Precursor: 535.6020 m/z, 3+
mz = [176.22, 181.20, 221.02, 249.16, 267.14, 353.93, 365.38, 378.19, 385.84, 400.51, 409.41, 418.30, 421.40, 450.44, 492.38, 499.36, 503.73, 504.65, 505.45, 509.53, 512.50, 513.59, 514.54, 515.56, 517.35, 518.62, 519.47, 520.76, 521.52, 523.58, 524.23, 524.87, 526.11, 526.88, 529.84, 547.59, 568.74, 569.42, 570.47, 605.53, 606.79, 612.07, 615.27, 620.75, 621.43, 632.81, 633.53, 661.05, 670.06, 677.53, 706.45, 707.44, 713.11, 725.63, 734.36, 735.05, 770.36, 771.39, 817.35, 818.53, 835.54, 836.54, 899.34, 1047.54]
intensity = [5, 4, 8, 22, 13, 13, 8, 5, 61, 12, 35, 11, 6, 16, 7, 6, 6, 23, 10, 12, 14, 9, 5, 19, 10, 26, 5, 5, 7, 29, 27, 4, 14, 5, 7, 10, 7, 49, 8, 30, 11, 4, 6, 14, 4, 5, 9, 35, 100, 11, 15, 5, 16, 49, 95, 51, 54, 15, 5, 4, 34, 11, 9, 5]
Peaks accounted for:
ion	m/z
y1	181.20
y3	365.38
y4	512.50
y5	569.42
y6	706.45
y6++	353.93
y7	835.54
y7++	418.30
y9	1047.54
y9++	524.23
y10++	605.53
y11++	670.06
y12++	734.36
b2	267.14
b6	770.36
b6++	385.84
b7	899.34
b7++	450.44
b9++	547.59
b10++	620.75
b11++	677.53
b12++	713.11
y7-H2O++	409.41
y9-H2O++	515.56
y11-H2O++	661.05
y12-H2O++	725.63
b2-H2O	249.16
b3-H2O	378.19
y5 iso1	570.47
y6 iso1	707.44
b6 iso1	771.39
y7 iso1	836.54
Proposed sequence: HEER[Label:13C(6)]PDEHGFIAR[Label:13C(6)]
How sure: confident, 99%
Mods: a heavy SILAC label on R4 and a heavy SILAC label on R13
Monoisotopic mass: 1603.7894 Da
Error: -3.3 ppm
Bonds covered: 11 of 12
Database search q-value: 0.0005
Taxon: Mus musculus
Observed mass: 1603.784 Da

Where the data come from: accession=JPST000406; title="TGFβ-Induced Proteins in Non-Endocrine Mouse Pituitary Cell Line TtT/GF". The material is from Mus musculus. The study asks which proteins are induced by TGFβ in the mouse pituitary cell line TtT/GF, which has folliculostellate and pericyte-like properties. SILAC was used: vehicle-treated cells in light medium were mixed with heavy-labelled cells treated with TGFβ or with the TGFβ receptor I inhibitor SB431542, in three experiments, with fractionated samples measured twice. Recorded for this sample: strain: TtT/GF; material: cultured cells; silac mix: vehicle (light) and TGFβ (heavy); fraction: fraction 7. Cleaved with trypsin. Analysis was carried out on LTQ Orbitrap. Fragment masses are of low resolution, good to about 0.5 m/z.